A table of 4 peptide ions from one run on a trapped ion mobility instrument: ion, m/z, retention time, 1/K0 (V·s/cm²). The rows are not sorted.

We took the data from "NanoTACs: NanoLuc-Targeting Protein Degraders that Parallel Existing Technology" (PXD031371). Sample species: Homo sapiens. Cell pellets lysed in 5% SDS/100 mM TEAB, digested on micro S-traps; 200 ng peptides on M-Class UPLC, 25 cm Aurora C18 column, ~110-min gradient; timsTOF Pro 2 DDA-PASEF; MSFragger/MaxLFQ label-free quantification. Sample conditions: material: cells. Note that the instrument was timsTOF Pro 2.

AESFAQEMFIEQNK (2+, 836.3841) RT 82.2 min; 1/K0 = 1.023
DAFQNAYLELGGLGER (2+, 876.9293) RT 99.6 min; 1/K0 = 1.067
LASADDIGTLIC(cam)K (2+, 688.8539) RT 79.3 min; 1/K0 = 0.943
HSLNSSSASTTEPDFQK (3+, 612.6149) RT 42.0 min; 1/K0 = 0.889